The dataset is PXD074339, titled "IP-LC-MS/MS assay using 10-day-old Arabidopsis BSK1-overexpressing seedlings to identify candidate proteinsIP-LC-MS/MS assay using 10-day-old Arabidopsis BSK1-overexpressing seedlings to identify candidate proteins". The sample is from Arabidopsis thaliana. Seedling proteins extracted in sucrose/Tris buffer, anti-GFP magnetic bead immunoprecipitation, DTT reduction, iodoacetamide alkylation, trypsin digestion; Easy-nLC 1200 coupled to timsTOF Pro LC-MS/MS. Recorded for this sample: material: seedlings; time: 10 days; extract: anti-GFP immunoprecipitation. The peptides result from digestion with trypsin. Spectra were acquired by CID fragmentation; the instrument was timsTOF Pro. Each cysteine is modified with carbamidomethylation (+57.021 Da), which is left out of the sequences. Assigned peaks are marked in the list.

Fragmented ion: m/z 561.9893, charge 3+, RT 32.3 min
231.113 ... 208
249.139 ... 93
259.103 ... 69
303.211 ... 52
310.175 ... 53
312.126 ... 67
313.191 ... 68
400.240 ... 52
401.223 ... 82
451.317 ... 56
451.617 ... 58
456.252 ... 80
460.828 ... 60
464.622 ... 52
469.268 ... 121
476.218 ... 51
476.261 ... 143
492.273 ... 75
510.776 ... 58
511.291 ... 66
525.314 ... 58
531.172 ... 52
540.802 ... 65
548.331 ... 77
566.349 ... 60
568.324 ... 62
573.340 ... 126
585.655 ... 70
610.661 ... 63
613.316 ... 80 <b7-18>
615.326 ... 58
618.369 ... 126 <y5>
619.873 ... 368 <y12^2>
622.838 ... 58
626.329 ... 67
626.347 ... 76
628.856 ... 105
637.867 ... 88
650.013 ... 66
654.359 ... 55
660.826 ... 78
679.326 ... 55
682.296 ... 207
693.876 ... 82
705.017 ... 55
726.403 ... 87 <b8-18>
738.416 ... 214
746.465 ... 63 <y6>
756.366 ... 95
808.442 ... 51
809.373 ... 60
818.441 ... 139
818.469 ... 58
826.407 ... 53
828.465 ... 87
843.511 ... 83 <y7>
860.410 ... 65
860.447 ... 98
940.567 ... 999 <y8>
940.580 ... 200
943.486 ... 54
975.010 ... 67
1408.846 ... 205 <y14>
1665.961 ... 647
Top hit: QFGIGGALPPKKDLSR
ID confidence: fairly confident
Modifications: none | Mass error: -0.4 ppm | Bonds covered: 6 of 15 | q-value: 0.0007